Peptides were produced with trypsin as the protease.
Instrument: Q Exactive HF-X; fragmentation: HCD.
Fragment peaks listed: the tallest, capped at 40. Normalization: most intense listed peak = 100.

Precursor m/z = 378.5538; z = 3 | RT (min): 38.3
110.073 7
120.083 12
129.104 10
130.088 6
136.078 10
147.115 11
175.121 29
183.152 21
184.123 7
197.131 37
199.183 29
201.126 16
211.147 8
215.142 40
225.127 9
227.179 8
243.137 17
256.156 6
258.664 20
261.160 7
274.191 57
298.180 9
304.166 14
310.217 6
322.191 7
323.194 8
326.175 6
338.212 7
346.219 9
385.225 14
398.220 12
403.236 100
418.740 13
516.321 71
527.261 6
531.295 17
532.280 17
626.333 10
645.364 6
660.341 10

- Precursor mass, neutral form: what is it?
  1132.640 Da, where the mass equals 3 times (m/z − 1.00728).

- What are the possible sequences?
  PLSPLDIHNK (prob. 0.99)

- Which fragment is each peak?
  110.07 is immonium H; 129.10 is y1-H2O+; 130.09 is y1-NH3+; 147.12 is y1+; 183.15 is a2+; 211.15 is b2+; 256.16 is y4++; 261.16 is y2+; 298.18 is b3+; 398.22 is y3+; 418.74 is y7++; 626.33 is y5+

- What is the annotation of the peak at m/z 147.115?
  At m/z 147.115 the ion is y1+, which denotes the last residue (K), charge 1+.

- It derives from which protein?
  Cell-division initiation protein (divIVA, A0A2X0QMI4, Brochothrix thermosphacta), residues 2 to 11 (shared; other genes: 1).

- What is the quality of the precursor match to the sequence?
  The theoretical value, m/z 378.5486, yields a relative error of +13.7 ppm.